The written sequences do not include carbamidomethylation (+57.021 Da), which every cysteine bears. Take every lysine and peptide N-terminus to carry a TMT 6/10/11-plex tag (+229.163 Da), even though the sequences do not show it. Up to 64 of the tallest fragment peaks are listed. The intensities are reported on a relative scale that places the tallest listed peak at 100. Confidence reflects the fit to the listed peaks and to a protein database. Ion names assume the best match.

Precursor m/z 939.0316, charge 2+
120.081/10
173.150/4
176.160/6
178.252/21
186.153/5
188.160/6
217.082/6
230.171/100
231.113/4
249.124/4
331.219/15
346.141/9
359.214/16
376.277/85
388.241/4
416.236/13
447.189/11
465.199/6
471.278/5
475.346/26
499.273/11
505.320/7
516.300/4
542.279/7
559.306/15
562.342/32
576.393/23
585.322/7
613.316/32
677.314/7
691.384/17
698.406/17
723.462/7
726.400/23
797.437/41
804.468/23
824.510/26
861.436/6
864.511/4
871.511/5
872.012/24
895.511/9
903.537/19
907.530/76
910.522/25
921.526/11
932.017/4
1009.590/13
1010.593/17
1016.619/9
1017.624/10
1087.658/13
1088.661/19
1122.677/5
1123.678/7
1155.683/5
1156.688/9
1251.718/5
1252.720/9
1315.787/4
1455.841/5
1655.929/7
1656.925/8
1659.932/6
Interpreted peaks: 230.171 [intact tag] | 331.219 [a1] | 359.214 [b1] | 376.277 [y1] | 388.241 [a2] | 416.236 [b2] | 499.273 [b3-CH4SO] | 505.320 [y2] | 562.342 [y3] | 613.316 [b4-CH4SO] | 677.314 [b4] | 691.384 [y4] | 726.400 [b5-CH4SO] | 797.437 [b6-CH4SO] | 804.468 [y5] | 861.436 [b6] | 903.537 [y6] | 910.522 [b7-CH4SO] | 1009.590 [b8-CH4SO] | 1010.593 [b8-CH4SO M+1] | 1016.619 [y7] | 1017.624 [y7 M+1] | 1087.658 [y8] | 1122.677 [b9-CH4SO] | 1251.718 [b10-CH4SO]
Putative peptide: EGM[+15.9949]NIAIVLEGEK
Conf.: almost certain
Alternative assignments: none
PTMs: oxidation on M3 | Formula: C76[13C]8H143N17[15N]2O26S | Calculated mass: 1876.0381 Da | Precursor error: +5.6 ppm | Matched intensity: 55% | Bonds covered: 11 of 12 | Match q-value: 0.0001 | Species: Desulfitobacterium hafniense

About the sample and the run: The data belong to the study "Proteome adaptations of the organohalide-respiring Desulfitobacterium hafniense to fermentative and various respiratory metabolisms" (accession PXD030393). Sample: Desulfitobacterium hafniense DCB-2. Experimental condition: strain: DCB-2; material: cells; extract: OFF-Gel peptide fraction; fraction: 01. Protease for the digest: trypsin. Instrument and fragmentation method: Orbitrap Fusion Lumos, HCD.